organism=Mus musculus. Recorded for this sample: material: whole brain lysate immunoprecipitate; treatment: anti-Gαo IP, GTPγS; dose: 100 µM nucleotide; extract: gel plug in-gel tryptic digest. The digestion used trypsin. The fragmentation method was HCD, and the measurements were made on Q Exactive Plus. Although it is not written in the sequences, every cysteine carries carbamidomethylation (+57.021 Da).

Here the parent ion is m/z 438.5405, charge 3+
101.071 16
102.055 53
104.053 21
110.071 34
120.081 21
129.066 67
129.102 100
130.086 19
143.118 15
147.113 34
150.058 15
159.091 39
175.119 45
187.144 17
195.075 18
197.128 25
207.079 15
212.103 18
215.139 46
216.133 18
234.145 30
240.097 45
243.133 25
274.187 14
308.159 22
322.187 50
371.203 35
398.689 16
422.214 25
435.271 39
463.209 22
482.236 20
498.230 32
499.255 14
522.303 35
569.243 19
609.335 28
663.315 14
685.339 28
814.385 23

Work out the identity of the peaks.
147.113 = y(1), 234.145 = y(2), 371.203 = y(3), 685.339 = y(5), 814.385 = y(6), 129.102 = y(1)-H2O, 130.086 = y(1)-NH3, 216.133 = y(2)-H2O, 482.236 = y(4)-NH3, 398.689 = y(6)-H2O^2, 463.209 = y(7)-H2O^2, 240.097 = b(2)-H2O, 102.055 = a(1), 101.071 = immonium Q, 110.071 = immonium H, 159.091 = immonium W

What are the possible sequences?
EQLEEWQHSK
Probability correct: 0.99

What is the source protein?
Myosin phosphatase Rho-interacting protein (Q8C8T6), residues 781 to 790 (shared; other genes: 1).

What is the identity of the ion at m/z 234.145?
m/z: 234.145 | Ion: y(2) | Description: the last 2 residues (SK), charge 1+